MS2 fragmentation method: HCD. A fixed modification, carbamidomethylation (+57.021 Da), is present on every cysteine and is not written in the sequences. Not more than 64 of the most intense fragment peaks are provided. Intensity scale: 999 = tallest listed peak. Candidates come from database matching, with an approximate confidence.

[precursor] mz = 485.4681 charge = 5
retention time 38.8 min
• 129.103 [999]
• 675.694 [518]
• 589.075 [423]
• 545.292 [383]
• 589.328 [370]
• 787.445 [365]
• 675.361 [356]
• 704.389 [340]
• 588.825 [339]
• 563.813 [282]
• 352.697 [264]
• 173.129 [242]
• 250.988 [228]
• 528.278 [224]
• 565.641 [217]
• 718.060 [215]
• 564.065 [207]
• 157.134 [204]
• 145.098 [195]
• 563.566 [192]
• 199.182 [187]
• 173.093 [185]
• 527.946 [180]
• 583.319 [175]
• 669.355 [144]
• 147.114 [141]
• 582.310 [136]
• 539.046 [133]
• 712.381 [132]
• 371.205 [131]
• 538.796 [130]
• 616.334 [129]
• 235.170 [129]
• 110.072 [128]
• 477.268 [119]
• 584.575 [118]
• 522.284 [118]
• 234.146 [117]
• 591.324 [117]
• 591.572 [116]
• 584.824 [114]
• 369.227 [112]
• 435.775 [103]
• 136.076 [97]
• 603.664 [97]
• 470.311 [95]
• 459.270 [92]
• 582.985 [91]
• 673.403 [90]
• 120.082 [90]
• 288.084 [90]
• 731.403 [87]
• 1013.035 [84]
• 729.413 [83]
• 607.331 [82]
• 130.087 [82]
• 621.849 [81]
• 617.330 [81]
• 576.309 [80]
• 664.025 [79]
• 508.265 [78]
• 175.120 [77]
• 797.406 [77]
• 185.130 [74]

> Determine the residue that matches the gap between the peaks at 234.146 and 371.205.
Between the peaks lies a gap of 137.059, matching histidine (H), for which the residue mass is 137.059.

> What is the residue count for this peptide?
Peptide length = 21 residues.

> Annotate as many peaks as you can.
110.072 Imm-H
120.082 Imm-F
129.103 y1-H2O
130.087 y1-NH3
145.098 a2
147.114 y1
173.093 b2
234.146 y2
352.697 y6²⁺
371.205 y3
477.268 b9-H2O²⁺
508.265 y4
527.946 y13³⁺
528.278 y13³⁺ 13C
565.641 y14³⁺
589.328 y5-H2O
607.331 y5
616.334 b6
675.361 y17³⁺
675.694 y17³⁺ 13C
704.389 y6
718.060 y18³⁺
729.413 b7

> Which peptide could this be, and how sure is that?
1. ATVKSELIERFTSEKPVHHSK, probability 99%

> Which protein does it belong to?
L-lactate dehydrogenase A-like 6B (LDHAL6B, Q9BYZ2), residues 51 to 71.

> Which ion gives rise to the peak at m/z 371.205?
m/z 371.205 is due to y3, that is, the last 3 residues (HSK), charge 1+.

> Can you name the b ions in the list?
b2, b6 and b7.

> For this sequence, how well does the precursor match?
The mass error is +3.0 ppm, as the calculated m/z is 485.4666.